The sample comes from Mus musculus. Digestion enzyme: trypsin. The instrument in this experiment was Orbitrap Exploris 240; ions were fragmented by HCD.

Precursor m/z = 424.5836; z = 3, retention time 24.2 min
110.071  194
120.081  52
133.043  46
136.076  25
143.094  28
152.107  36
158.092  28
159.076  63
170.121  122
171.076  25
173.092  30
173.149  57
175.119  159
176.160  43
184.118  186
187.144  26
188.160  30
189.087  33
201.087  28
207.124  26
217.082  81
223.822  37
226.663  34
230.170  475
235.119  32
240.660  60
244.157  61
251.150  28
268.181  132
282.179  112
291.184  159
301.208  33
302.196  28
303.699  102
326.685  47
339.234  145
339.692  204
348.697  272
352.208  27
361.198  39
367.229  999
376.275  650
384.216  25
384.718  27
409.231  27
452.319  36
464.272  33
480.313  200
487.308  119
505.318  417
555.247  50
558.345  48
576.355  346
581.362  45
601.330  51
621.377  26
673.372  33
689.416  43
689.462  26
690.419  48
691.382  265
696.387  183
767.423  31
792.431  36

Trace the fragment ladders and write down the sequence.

The precursor is at m/z 424.5836, its charge is 3+, and its neutral mass is 1270.729 Da.

y series (read from the C-terminus; start 19.018, water plus a proton):
y1 376.275: +357.257 = K(+229.16)
y2 505.318: +129.043 = E
y3 576.355: +71.037 = A
y4 691.382: +115.027 = D
y5 792.431: +101.049 = T
What is left from the last y ion to MH+: 479.31 = a gap consistent with H + L/I, after taking off the terminal +229.16

For the b series, read from the N-terminus and start from a proton (1.007):
b1 367.229: +366.222 = H with the terminal +229.16
b2 480.313: +113.084 = L/I
b3 581.362: +101.049 = T
b4 696.387: +115.025 = D
b5 767.423: +71.036 = A
Step from the final b ion to the whole peptide (MH+ - H2O): 486.30 = a gap consistent with E + K(+229.16)

Assigned peptide (+229.16)-HLTDAEK(+229.16), theoretical mass 1270.729 Da. Caveat: nothing in these steps tells L from I.

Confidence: 98%
Interpreted peaks:
367.229: b1
376.275: y1
230.170: whole tag
505.318: y2
576.355: y3
348.697: b4 2+
691.382: y4
339.692: b4-H2O 2+
480.313: b2
110.071: imm H
184.118: b1 2+
696.387: b4
291.184: b3 2+
339.234: a1
487.308: y2-H2O
282.179: b3-H2O 2+
217.082: internal-TD
244.157: y2-H2O 2+
240.660: b2 2+
558.345: y3-H2O
581.362: b3
792.431: y5
452.319: a2
189.087: internal-TD-CO
673.372: y4-H2O
767.423: b5
173.092: internal-AE-CO
201.087: internal-AE
384.216: b5 2+